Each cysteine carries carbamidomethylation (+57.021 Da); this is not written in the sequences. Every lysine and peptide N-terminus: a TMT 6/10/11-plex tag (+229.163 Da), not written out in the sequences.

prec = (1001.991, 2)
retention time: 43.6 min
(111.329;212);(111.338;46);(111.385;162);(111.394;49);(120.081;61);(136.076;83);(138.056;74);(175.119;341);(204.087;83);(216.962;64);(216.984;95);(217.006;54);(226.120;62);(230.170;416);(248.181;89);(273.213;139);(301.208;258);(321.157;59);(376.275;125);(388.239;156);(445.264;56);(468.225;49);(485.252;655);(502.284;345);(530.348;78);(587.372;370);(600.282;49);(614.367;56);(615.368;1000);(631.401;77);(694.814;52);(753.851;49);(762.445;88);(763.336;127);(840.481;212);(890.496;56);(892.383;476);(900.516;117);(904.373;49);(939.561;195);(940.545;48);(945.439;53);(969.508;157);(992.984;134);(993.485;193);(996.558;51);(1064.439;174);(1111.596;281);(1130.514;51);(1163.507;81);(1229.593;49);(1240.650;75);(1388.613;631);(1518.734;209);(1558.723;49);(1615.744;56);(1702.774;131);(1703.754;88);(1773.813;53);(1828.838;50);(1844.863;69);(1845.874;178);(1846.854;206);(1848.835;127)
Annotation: {"175.119": "y1 +R", "485.252": "y3 +FY", "600.282": "y4 +D", "763.336": "y5 +Y", "892.383": "y6 +E", "1064.439": "y8 +GD", "1163.507": "y9 +V", "1388.613": "y11 +PQ", "694.814": "y11++", "1558.723": "y13 +GL", "1615.744": "y14 +G", "1702.774": "y15 +S", "301.208": "b1 +A", "388.239": "b2 +S", "445.264": "b3 +G", "502.284": "b4 +G", "615.368": "b5 +L", "840.481": "b7 +PQ", "939.561": "b8 +V", "996.558": "b9 +G", "1111.596": "b10 +D", "1240.650": "b11 +E", "1518.734": "b13 +YD", "1828.838": "b15 +FY", "321.157": "y2-NH3", "468.225": "y3-NH3", "273.213": "a1", "587.372": "a5", "992.984": "parent-H2O++", "993.485": "parent-NH3++", "226.120": "internal PQ", "120.081": "F immonium", "136.076": "Y immonium", "230.170": "whole tag"}
Sequences that fit:
#1 ASGGLPQVGDEYDFYR - 99%
Mods: only the fixed ones; Chemical formula: C87[13C]4H132N21[15N]O29; Monoisotopic mass: 2001.9635 Da; Intensity explained: 73%; Precursor neutral mass: 2001.967 Da; Residues whose order the peaks leave open: P6-Q7, F14-Y15

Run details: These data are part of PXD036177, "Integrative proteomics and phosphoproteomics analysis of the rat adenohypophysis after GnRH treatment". The sample was prepared from Rattus norvegicus. The sample: material: adenohypophysis; multiplexed conditions: negative control and GnRH (gonadorelin) treated. The digest was prepared with trypsin. The peptide ions were fragmented by HCD; the mass spectrometer was Q Exactive HF.